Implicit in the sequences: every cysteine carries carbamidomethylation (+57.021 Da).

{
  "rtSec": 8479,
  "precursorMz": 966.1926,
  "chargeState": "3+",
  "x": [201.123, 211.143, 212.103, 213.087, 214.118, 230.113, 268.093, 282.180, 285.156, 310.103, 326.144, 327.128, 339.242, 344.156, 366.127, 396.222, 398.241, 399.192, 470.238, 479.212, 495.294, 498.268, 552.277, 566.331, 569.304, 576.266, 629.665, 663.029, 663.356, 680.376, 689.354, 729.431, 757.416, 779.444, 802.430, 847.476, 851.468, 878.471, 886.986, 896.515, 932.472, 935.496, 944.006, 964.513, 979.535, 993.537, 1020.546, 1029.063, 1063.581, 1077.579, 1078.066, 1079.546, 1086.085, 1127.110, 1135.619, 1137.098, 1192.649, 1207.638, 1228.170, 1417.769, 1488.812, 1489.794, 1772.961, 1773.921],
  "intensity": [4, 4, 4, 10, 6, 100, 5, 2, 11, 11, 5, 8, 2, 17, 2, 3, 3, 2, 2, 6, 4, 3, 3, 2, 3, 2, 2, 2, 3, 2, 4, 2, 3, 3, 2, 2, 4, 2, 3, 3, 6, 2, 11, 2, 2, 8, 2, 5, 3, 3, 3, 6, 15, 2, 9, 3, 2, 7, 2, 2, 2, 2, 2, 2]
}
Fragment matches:
  201.123 b2
  211.143 int(PI)
  212.103 y2-H2O
  213.087 y2-NH3
  214.118 int(NV)
  230.113 y2
  282.180 int(PIA)
  285.156 int(ANV)
  326.144 y3-H2O
  327.128 y3-NH3
  339.242 int(PIK)
  344.156 y3
  366.127 int(SYD)
  396.222 int(PIAN)
  398.241 int(IANV)
  479.212 b4
  495.294 int(PIANV)
  566.331 int(PIANVA)
  576.266 b5
  689.354 b6
  729.431 int(PIKDFK)
  851.468 b15++
  878.471 b16-NH3++
  886.986 b16++
  932.472 b8
  935.496 b17-NH3++
  944.006 b17++
  993.537 b18++
  1020.546 b19-NH3++
  1029.063 b19++
  1077.579 b20-NH3++
  1079.546 b9
  1086.085 b20++
  1127.110 b21-NH3++
  1135.619 b21++
  1207.638 b10
  1417.769 b12
  1488.812 b13
  1772.961 b16
Candidate peptides:
1. LSYDPIKDFKPIANVANVANVIAVNPN (99%)
Modified residues: none; Mass error: +2.3 ppm; Share of listed intensity explained: 80%; From protein: Extra-cytoplasmic Solute Receptor protein (bug, Q1LR19); Observed mass: 2895.556 Da; Residues the ladder does not order: L1-S2, Y3-D4, K7-D8, P11-I12, N14-V15, I22-V24, P26-N27

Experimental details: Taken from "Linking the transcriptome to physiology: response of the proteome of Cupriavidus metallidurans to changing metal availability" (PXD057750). Organism(s): Cupriavidus metallidurans CH34. Recorded for this sample: medium: Tris-buffered mineral salt medium with sodium gluconate. Protein cleavage by trypsin. Spectra from Orbitrap Exploris 480, fragmentation method HCD.